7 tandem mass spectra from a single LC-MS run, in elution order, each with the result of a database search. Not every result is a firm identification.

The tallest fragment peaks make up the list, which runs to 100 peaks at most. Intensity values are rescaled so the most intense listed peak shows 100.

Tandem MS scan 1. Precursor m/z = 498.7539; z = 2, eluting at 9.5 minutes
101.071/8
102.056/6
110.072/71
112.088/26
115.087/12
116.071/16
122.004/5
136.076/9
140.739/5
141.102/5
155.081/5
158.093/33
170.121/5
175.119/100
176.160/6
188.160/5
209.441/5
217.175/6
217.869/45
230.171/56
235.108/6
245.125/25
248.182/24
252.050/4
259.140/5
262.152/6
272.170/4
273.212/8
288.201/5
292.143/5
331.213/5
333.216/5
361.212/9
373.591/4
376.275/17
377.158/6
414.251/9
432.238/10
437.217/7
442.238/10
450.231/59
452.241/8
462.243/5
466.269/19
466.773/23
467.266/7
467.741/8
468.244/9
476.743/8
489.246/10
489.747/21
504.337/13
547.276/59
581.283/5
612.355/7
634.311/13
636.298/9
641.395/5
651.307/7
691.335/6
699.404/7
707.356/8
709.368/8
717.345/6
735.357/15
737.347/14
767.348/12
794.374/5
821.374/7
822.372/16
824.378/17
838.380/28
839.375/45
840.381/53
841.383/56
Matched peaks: y1 +R at 175.119 | y2 +S at 262.152 | y4 +ST at 450.231 | y6 +AD at 636.298 | b1 +[+229.1629]-M at 361.212 | b3 +AD at 547.276 | b4 +S at 634.311 | b5 +T at 735.357 | y1-NH3 at 158.093 | y2-NH3 at 245.125 | b5-H2O at 717.345 | a1 at 333.216 | p-H2O++ at 489.747 | imm(R-NH3) at 112.088 | whole tag at 230.171
Proposed peptide: [+229.1629]-MADSTSR
Confidence in the match: probable, 90%

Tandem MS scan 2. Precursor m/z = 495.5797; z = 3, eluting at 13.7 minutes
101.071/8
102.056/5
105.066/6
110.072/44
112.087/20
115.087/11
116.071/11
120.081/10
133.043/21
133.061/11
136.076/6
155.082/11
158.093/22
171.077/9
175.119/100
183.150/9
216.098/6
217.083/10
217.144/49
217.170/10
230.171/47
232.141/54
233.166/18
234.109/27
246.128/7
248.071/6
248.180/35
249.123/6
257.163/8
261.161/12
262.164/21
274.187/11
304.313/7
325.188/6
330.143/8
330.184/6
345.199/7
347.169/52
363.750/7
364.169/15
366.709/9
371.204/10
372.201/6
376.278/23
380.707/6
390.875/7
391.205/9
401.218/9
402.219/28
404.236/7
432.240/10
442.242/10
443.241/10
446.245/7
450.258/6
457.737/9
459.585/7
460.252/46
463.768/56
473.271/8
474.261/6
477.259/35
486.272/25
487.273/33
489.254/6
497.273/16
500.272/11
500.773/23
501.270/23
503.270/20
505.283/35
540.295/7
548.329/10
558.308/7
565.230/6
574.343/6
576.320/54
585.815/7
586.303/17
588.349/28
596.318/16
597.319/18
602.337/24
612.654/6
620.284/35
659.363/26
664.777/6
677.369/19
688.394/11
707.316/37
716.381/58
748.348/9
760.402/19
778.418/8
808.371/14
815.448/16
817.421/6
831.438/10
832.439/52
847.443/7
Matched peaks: y1 +R at 175.119 | y2 +G at 232.141 | y3 +N[+0.9840] at 347.169 | y4 +I at 460.252 | y5 +C[+57.0215] at 620.284 | y6 +S at 707.316 | y7 +T at 808.371 | b2 +[+229.1629]-SS at 404.236 | b3 +T at 505.283 | b4 +A at 576.320 | b5 +T at 677.369 | b6 +T at 778.418 | y1-NH3 at 158.093 | y3-NH3 at 330.143 | y4-H2O at 442.242 | b3-H2O at 487.273 | b4-H2O at 558.308 | b5-H2O at 659.363 | b6-H2O at 760.402 | b7-H2O at 847.443 | a4 at 548.329 | imm(R-NH3) at 112.087 | imm(C(cam)) at 133.043 | whole tag at 230.171
Proposed peptide: [+229.1629]-SSTATTSC[+57.0215]IN[+0.9840]GR
Confidence in the match: secure, 98%

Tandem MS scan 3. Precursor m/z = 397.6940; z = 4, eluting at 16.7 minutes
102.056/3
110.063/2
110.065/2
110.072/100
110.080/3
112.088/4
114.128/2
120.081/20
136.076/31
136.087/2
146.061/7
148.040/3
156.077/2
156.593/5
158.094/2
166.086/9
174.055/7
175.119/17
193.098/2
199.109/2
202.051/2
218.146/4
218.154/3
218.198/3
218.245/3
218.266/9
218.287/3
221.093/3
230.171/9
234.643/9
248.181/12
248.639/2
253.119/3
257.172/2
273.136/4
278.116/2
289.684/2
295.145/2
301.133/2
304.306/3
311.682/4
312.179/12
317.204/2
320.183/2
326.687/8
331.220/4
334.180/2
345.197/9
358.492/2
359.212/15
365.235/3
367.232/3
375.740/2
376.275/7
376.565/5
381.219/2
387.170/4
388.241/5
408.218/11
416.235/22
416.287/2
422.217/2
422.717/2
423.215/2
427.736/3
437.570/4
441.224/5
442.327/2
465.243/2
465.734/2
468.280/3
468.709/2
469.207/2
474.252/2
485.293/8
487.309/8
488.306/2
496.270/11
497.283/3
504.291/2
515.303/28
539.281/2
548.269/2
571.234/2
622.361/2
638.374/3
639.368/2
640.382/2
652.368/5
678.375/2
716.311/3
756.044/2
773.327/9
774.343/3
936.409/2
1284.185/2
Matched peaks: y1 +R at 175.119 | y2 +H at 312.179 | y2++ at 156.593 | y3 +E at 441.224 | y5 +GW[+31.9898] at 716.311 | y6 +G at 773.327 | y6++ at 387.170 | y7 +Y at 936.409 | y7++ at 468.709 | y8+++ +H at 358.492 | b1 +[+229.1629]-D at 345.197 | b2 +A at 416.235 | b3 +V at 515.303 | b4 +H at 652.368 | b4++ at 326.687 | b5++ +Y at 408.218 | b7++ +GG at 465.243 | y1-NH3 at 158.094 | y3-H2O at 423.215 | b3-H2O at 497.283 | a1 at 317.204 | a2 at 388.241 | a3 at 487.309 | int. YG-CO at 193.098 | int. YG at 221.093 | int. HY-CO at 273.136 | int. YGG at 278.116 | int. HY at 301.133 | imm(E) at 102.056 | imm(H) at 110.072 | imm(R-NH3) at 112.088 | imm(Y) at 136.076 | whole tag at 230.171 | y7++ iso1 at 469.207
Proposed peptide: [+229.1629]-DAVHYGGW[+31.9898]EHR
Confidence in the match: probable, 90%

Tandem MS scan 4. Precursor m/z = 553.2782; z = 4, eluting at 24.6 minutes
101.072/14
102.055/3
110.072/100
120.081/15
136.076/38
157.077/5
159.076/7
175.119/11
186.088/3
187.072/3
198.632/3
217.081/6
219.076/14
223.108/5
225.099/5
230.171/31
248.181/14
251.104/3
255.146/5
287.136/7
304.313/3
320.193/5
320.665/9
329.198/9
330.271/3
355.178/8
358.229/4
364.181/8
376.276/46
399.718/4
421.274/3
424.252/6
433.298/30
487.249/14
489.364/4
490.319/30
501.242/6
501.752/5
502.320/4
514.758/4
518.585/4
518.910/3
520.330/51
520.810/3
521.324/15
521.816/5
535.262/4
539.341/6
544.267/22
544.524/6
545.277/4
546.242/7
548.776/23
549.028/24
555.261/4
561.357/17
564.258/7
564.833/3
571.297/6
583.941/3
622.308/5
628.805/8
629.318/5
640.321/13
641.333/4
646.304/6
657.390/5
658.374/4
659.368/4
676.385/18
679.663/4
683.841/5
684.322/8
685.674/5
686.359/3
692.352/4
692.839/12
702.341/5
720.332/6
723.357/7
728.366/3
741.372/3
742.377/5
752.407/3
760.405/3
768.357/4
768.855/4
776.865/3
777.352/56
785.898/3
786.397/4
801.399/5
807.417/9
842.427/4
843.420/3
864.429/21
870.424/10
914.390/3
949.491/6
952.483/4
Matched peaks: y1 +K[+229.1629] at 376.276 | y2 +G at 433.298 | y3 +S at 520.330 | y4 +H at 657.390 | y4++ at 329.198 | y7++ +SFD[+21.9819] at 514.758 | y8++ +I at 571.297 | y9++ +D at 628.805 | y10++ +Q at 692.839 | y11++ +V at 742.377 | y12++ +S at 785.898 | b2 +[+229.1629]-GH at 424.252 | b4 +TD at 640.321 | b4++ at 320.665 | b5++ +S at 364.181 | b8++ +VQD at 535.262 | b12++ at 777.352 | b13+++ +H at 564.258 | y3-H2O at 502.320 | y4-H2O++ at 320.193 | y10-H2O++ at 683.841 | y10-NH3++ at 684.322 | b4-H2O at 622.308 | b5-H2O++ at 355.178 | b12-H2O++ at 768.357 | b12-NH3++ at 768.855 | p-H2O++++ at 548.776 | p-NH3++++ at 549.028 | int. TD at 217.081 | int. HS at 225.099 | imm(Q) at 101.072 | imm(H) at 110.072 | imm(F) at 120.081 | whole tag at 230.171 | y12++ iso1 at 786.397
Proposed peptide: [+229.1629]-GHTDSVQDISFDHSGK[+229.1629] plus a sodium ion in place of a proton (+21.982 Da), site not determined
Confidence in the match: probable, 90%

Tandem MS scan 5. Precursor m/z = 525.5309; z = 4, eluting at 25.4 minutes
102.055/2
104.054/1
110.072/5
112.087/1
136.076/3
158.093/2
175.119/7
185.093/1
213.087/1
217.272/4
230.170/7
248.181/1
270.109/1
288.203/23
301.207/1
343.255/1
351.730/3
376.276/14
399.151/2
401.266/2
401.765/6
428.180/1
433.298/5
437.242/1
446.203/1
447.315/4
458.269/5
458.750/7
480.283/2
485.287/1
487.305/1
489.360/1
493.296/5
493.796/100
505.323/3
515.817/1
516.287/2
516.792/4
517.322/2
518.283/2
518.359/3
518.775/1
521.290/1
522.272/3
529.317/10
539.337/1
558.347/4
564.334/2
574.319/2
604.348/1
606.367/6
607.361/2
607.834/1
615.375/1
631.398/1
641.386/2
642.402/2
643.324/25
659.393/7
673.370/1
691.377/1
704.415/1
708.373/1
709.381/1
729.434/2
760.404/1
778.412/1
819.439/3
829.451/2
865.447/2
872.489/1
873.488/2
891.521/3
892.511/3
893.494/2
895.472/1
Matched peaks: y1 +K[+229.1629] at 376.276 | y2 +E at 505.323 | y3 +T at 606.367 | b3 +[+229.1629]-SSL at 517.322 | b4 +S at 604.348 | b5 +S at 691.377 | b6 +S at 778.412 | b7 +S at 865.447 | y2-H2O at 487.305 | y8-H2O++ at 516.287 | b5-H2O at 673.370 | b6-H2O at 760.404 | imm(E) at 102.055 | whole tag at 230.170 | y8-H2O++ iso1 at 516.792
Proposed peptide: [+229.1629]-SSLSSSSPSAGDTVTEK[+229.1629] with an M+1 precursor
Confidence in the match: probable, 90%

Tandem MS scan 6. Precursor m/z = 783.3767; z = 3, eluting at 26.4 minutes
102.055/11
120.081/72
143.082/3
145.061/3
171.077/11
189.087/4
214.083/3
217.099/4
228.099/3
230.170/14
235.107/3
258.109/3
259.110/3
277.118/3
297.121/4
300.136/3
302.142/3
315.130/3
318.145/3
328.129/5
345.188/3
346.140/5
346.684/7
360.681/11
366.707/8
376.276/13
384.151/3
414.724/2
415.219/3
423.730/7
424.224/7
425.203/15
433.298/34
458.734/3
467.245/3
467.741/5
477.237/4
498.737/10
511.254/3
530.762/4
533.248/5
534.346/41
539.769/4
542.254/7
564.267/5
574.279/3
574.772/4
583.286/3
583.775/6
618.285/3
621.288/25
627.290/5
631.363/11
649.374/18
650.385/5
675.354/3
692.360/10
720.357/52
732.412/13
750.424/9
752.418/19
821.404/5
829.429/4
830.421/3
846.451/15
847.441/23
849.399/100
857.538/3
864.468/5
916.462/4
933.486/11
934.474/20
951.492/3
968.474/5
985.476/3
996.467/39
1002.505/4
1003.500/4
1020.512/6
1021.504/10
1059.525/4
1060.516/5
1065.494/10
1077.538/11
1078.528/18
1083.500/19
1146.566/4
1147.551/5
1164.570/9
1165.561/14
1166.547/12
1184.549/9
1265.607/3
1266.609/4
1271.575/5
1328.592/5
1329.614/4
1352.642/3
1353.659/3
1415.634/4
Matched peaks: none made
Proposed peptide: unassigned

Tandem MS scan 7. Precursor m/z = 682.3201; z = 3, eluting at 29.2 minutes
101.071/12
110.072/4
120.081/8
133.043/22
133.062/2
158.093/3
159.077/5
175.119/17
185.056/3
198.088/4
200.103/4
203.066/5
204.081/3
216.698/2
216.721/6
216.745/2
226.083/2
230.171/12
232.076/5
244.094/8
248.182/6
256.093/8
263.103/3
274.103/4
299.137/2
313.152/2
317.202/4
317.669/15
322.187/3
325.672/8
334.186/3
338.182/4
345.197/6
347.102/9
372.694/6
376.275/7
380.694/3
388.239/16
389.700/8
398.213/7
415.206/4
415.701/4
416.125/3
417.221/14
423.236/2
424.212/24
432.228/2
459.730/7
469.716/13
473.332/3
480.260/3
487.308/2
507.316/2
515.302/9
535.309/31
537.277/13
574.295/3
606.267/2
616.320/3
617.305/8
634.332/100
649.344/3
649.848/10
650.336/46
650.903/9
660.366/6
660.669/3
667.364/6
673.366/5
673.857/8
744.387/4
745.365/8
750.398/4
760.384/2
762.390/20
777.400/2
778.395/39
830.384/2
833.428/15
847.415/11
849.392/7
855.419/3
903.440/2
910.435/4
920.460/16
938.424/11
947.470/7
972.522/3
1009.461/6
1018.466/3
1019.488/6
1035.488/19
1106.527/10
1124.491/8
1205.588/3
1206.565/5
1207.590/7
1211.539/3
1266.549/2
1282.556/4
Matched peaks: y1 +R at 175.119 | y2 +F at 322.187 | y3 +T at 423.236 | y4 +G at 480.260 | y5 +G at 537.277 | y6 +P at 634.332 | y6++ at 317.669 | y7 +Q at 762.390 | y8 +A at 833.428 | y8++ at 417.221 | y9 +S at 920.460 | y10 +D at 1035.488 | y11 +A at 1106.527 | y12 +C[+57.0215] at 1266.549 | b1 +[+229.1629]-S at 317.202 | b2 +A at 388.239 | b3 +F at 535.309 | b4 +D at 650.336 | b5 +Q at 778.395 | b6 +C[+57.0215] at 938.424 | b7 +A at 1009.461 | b8 +D at 1124.491 | b10 +SA at 1282.556 | y1-NH3 at 158.093 | y6-H2O at 616.320 | y6-NH3 at 617.305 | y7-H2O at 744.387 | y7-NH3 at 745.365 | y7-H2O++ at 372.694 | y9-NH3 at 903.440 | y10-NH3 at 1018.466 | b5-H2O at 760.384 | a3 at 507.316 | a5 at 750.398 | a6 at 910.435 | int. SA at 159.077 | int. DS-H2O at 185.056 | int. AQ at 200.103 | int. DS at 203.066 | int. C[+57.0215]A-CO at 204.081 | int. C[+57.0215]A at 232.076 | int. DQ at 244.094 | int. ADS-H2O at 256.093 | int. FD at 263.103 | int. ADS at 274.103 | int. PGGT at 313.152 | int. C[+57.0215]AD at 347.102 | imm(Q) at 101.071 | imm(F) at 120.081 | imm(C(cam)) at 133.043 | whole tag at 230.171
Proposed peptide: [+229.1629]-SAFDQC[+57.0215]ADSAQPGGTFR with an M+1 precursor
Confidence in the match: secure, 99%

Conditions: The biological material was derived from Rattus norvegicus. Conditions of this sample: material: adenohypophysis; multiplexed conditions: negative control and GnRH (gonadorelin) treated. Cleaved with trypsin. Spectra were acquired by HCD fragmentation; the instrument was Q Exactive HF.